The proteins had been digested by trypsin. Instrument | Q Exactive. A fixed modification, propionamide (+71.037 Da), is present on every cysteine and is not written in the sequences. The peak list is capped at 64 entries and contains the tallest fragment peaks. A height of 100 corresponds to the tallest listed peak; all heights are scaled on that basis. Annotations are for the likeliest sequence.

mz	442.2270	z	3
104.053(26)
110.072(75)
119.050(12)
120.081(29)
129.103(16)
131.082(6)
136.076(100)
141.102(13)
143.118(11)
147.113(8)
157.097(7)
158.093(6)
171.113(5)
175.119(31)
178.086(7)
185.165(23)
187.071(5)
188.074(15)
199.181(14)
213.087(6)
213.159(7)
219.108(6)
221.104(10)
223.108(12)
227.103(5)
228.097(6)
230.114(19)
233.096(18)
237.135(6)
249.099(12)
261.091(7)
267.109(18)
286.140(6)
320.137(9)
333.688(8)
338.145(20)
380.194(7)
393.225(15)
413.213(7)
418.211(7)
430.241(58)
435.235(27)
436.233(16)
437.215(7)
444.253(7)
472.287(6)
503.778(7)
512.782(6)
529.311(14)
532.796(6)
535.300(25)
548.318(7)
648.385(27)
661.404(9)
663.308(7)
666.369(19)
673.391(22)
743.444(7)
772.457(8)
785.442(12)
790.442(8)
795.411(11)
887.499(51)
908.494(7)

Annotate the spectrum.
- y1, 175.119
- y4, 430.241
- y5, 529.311
- y6, 666.369
- y6++, 333.688
- y7, 795.411
- y8, 908.494
- y10++, 532.796
- b2, 261.091
- y1-NH3, 158.093
- y4-NH3, 413.213
- a2, 233.096
- int. EGV, 286.140
- int. LEH, 380.194
- immonium M, 104.053
- immonium H, 110.072

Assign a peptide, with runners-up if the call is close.
* MEGVLEHVPSAR (99%)

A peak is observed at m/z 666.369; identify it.
The ion y6 accounts for m/z 666.369: the last 6 residues (HVPSAR), charge 1+.

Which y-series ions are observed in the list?
y1, y4, y5, y6, y7, y8 and y10.

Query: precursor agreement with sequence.
Expected m/z 442.2274; deviation -1.0 ppm.